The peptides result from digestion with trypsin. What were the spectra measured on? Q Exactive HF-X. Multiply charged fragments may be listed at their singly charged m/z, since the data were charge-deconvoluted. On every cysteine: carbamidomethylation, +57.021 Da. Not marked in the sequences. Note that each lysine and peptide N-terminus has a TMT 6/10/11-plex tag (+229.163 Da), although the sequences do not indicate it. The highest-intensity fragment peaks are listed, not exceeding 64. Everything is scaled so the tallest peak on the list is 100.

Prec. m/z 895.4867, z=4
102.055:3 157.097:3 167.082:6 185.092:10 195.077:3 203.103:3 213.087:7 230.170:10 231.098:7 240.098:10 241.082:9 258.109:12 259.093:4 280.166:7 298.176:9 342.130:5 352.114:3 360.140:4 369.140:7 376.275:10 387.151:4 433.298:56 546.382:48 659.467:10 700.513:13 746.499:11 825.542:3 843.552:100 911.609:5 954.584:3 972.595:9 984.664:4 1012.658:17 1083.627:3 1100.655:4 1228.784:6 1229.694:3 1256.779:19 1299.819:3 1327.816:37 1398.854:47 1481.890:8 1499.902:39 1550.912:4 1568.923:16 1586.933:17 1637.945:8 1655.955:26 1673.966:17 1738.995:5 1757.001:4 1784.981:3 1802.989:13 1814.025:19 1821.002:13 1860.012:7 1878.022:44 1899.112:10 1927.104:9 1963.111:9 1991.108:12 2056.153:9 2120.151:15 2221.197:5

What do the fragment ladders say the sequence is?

Precursor m/z 895.4867 at 4+ works out to 3577.918 Da neutral mass.

y series | from C-terminus | start H2O + H+ (19.018):
y1 376.275: +357.257 = K(+229.16)
y2 433.298: +57.023 = G
y3 546.382: +113.084 = L/I
y4 659.467: +113.085 = L/I
y5 746.499: +87.032 = S
y6 843.552: +97.053 = P
y7 972.595: +129.043 = E
y8 1100.655: +128.060 = Q
y9 1229.694: +129.039 = E
Subtracting the last y ion from MH+: 2349.23 = a gap (residues unknown)

Reading from the N-terminal end, the b series starts at a proton (1.007):
b2 700.513: +699.506 = a mass that would fit K(+229.16) + L/I, after taking off the terminal +229.16
b4 911.609: +211.096 = a mass that would fit N + P
b5 1012.658: +101.049 = T
b7 1256.779: +244.121 = a mass that would fit F + P, or L/I + M
b8 1327.816: +71.037 = A
b9 1398.854: +71.038 = A
b10 1499.902: +101.048 = T
b11 1586.933: +87.031 = S
b12 1673.966: +87.033 = S
b13 1821.002: +147.036 = M(+15.99)
b14 1878.022: +57.020 = G
b15 1991.108: +113.086 = L/I
b16 2120.151: +129.043 = E
b17 2221.197: +101.046 = T

b 2221.197 plus y 1229.694 differs from the neutral mass plus two protons by 129.04 = E

From these steps alone: <699.506><211.096>T<244.121>AATSSM(ox)GLETEEQEPSLLGK. Each L may be isoleucine.

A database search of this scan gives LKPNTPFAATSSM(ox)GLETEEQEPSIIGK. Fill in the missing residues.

699.506 Da is (tmt)-LK(tmt), whose residues add up to 699.505.
211.096 Da is PN, whose residues add up to 211.096.
244.121 Da is PF, whose residues add up to 244.121.
The peptide's calculated mass is 3577.916 Da.

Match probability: 0.99
Peak annotations:
- y1 +K, 376.275
- y2 +G, 433.298
- y3 +I, 546.382
- y4 +I, 659.467
- y5 +S, 746.499
- y6 +P, 843.552
- y7 +E, 972.595
- y8 +Q, 1100.655
- y9 +E, 1229.694
- b2 +LK, 700.513
- b4 +PN, 911.609
- b5 +T, 1012.658
- b7 +PF, 1256.779
- b8 +A, 1327.816
- b9 +A, 1398.854
- b10 +T, 1499.902
- b11 +S, 1586.933
- b12 +S, 1673.966
- b13 +M(ox), 1821.002
- b14 +G, 1878.022
- b15 +L, 1991.108
- b16 +E, 2120.151
- b17 +T, 2221.197
- y6-H2O, 825.542
- y7-H2O, 954.584
- y8-NH3, 1083.627
- b10-H2O, 1481.890
- b11-H2O, 1568.923
- b12-H2O, 1655.955
- b13-CH4SO, 1757.001
- b13-H2O, 1802.989
- b14-CH4SO, 1814.025
- b14-H2O, 1860.012
- b15-CH4SO, 1927.104
- b16-CH4SO, 2056.153
- a5, 984.664
- a7, 1228.784
- a8, 1299.819
- a15, 1963.111
- int(PS-CO), 157.097
- int(PS-H2O), 167.082
- int(PS), 185.092
- int(ET-CO), 203.103
- int(ET-H2O), 213.087
- int(ET), 231.098
- int(EQ-H2O), 240.098
- int(EE-H2O), 241.082
- int(EQ), 258.109
- int(EE), 259.093
- int(PSI-H2O), 280.166
- int(PSI), 298.176
- int(ETE-H2O), 342.130
- int(ETE), 360.140
- int(EEQ-H2O), 369.140
- int(EEQ), 387.151
- immonium E, 102.055
- cleaved tag, 230.170